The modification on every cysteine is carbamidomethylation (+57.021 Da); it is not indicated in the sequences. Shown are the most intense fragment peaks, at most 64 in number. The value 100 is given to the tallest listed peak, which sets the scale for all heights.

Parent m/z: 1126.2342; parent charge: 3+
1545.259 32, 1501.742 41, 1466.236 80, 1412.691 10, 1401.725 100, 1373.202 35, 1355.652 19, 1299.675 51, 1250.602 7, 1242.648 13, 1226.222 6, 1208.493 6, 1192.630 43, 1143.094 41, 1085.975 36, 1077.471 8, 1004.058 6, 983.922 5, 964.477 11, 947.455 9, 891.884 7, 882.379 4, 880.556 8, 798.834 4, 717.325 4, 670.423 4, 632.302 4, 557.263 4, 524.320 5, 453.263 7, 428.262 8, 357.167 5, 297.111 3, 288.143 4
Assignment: SSLSAEGFDVVYDINGREAEEVEPILEALPK
Probability: 0.90
Molecular formula: C149H234N36O53; Precursor error: +2.5 ppm; Share of listed intensity explained: 72%; Bonds covered: 11 of 30; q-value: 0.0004; Residues the ladder does not order: S1-L3, D9-V10, Y12-D13, I14-E23, P24-I25, L26-K31
Explained peaks:
| m/z | ion |
|---|---|
| 670.423 | y6 |
| 880.556 | y8 |
| 1004.058 | y18++ |
| 1143.094 | y20++ |
| 1192.630 | y21++ |
| 1299.675 | y23++ |
| 1373.202 | y24++ |
| 1401.725 | y25++ |
| 1466.236 | y26++ |
| 1501.742 | y27++ |
| 1545.259 | y28++ |
| 632.302 | b7 |
| 557.263 | b6-H2O |

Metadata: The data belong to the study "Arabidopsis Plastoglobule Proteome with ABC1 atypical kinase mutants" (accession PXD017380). The biological source of the sample is Arabidopsis thaliana. Sample conditions: strain: Col-0; time: 2.5 weeks growth; medium: soil, 16 hour photoperiod. Peptides were generated by digestion with trypsin. For these measurements the instrument was Q Exactive.